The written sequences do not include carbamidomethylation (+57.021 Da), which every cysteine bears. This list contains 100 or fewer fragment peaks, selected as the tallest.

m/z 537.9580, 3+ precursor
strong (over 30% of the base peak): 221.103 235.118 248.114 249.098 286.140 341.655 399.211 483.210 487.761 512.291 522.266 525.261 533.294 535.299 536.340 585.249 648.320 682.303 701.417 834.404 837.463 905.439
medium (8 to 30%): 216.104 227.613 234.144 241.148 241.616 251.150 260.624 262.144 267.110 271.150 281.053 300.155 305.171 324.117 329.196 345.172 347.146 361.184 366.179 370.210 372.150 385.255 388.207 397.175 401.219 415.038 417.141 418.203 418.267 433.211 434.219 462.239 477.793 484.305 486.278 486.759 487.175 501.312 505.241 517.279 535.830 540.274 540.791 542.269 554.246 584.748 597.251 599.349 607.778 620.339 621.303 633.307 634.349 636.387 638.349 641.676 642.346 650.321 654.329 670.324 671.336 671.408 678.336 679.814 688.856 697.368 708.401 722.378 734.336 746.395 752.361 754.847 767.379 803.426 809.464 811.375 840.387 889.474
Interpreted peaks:
234.144  y_2 +SK
525.261  y_4 +YQ
638.349  y_5 +I
388.207  y_6++ +H
271.150  b_2 +RN
399.211  b_3 +Q
512.291  b_4 +I
305.171  b_5++ +P
708.401  b_6 +V
837.463  b_7 +E
487.761  b_8++ +H
345.172  y_3-NH3
620.339  y_5-H2O
542.269  y_9-NH3++
535.299  b_9-H2O++
809.464  a_7
366.179  internal VEH
Candidates, best first:
* RNQIPVEHIYQSK, secure
Modifications: none; Theoretical neutral mass: 1610.8529 Da; Mass error: -0.4 ppm; Bonds covered: 9 of 12; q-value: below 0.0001; Neutral mass: 1610.852 Da; Order taken from the database: R1-N2, Y10-Q11, S12-K13

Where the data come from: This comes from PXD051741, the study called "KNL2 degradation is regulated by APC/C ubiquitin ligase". Sample: Arabidopsis thaliana. Recorded for this sample: extract: IgG bead affinity purification, in-gel tryptic digest. Digestion of the proteins employed trypsin. The instrument used was maXis.